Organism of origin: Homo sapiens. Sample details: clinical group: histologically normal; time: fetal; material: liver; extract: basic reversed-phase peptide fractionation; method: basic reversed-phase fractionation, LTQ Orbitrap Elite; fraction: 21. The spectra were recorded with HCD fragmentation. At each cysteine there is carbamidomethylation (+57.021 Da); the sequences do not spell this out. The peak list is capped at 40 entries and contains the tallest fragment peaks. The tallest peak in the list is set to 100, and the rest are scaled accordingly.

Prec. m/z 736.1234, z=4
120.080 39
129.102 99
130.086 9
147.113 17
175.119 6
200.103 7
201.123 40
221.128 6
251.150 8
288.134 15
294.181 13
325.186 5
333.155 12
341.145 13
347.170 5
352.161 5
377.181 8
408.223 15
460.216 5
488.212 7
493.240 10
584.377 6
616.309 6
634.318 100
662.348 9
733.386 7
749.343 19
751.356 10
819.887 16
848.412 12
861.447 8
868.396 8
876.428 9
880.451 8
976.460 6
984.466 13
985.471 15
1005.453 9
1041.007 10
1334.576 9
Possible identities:
  DLKGTFAQLSELHCDKLHVDPENFK (very high, 99%)
PTMs: only the fixed ones | Calculated mass: 2940.4440 Da | Error: +7.0 ppm | Matched intensity: 85% | Bonds covered: 14 of 24 | Stretches of unproven order: D1-F6, S10-E11, C14-L17, P21-E22
Fragment annotation:
120.080: F immonium
129.102: y(1)-H2O
130.086: y(1)-NH3
147.113: y(1)
200.103: int(AQ)
201.123: a(2)
251.150: int(LH)
294.181: y(2)
341.145: int(PEN)
347.170: int(FAQ)
352.161: int(HVD)
377.181: int(GTFA)
408.223: y(3)
488.212: int(PENF)
493.240: y(8)(2+)
616.309: y(5)-H2O
634.318: y(5)
662.348: b(6)
733.386: b(7)
749.343: y(6)
751.356: y(12)(2+)
819.887: y(13)(2+)
848.412: y(7)
861.447: b(8)
876.428: y(14)(2+)
984.466: y(16)(2+)
985.471: y(8)
1041.007: y(17)(2+)